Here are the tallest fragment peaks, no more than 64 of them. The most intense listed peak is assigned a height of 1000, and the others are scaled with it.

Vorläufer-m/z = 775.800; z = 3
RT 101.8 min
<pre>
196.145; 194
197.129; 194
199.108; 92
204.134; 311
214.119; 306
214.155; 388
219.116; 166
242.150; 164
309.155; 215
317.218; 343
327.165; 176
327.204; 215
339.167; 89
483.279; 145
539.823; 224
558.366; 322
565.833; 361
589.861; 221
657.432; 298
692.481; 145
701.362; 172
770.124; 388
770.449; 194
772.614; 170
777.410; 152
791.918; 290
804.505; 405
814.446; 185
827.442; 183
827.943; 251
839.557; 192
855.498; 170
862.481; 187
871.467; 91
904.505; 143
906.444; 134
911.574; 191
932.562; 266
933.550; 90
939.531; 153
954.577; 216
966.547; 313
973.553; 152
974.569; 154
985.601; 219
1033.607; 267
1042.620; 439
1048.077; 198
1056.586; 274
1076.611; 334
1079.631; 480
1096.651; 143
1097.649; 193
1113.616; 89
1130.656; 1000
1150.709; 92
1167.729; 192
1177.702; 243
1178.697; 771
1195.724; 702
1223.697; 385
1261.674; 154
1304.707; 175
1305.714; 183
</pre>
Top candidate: QIDFPLRILVPTQFVGAIIGK (confident, 99%)
Mods: none
Molecular formula: C111H181N27O27
Bonds covered: 11 of 20
Source protein: Insulin-like growth factor 2 mRNA-binding protein 2 (IGF2BP2, Q9Y6M1)
Location: 191-211
Taxon: Homo sapiens
Order taken from the database: Q1-I2, D3-F4, P5-L9, G16-I18, G20-K21
Fragment ions: 197.129 internal-VP | 199.108 internal-PT | 204.134 y2 | 214.155 a2 | 242.150 b2 | 309.155 internal-PTQ-H2O | 317.218 y3 | 327.165 internal-PTQ | 339.167 b3-H2O | 483.279 b8-H2O²⁺ | 539.823 b9-H2O²⁺ | 558.366 y6 | 565.833 y11²⁺ | 657.432 y7 | 692.481 internal-PLRILV | 770.124 precursor-NH3³⁺ | 804.505 y8 | 904.505 b16-NH3²⁺ | 911.574 y17²⁺ | 932.562 y9 | 939.531 b17-H2O²⁺ | 966.547 b8-NH3 | 1033.607 y10 | 1042.620 y19²⁺ | 1079.631 b9-NH3 | 1096.651 b9 | 1097.649 b9 M+1 | 1130.656 y11 | 1167.729 a10 | 1177.702 b10-H2O | 1178.697 b10-NH3 | 1195.724 b10

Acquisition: The sample was taken from Homo sapiens. Cleaved with trypsin. Acquired with HCD fragmentation.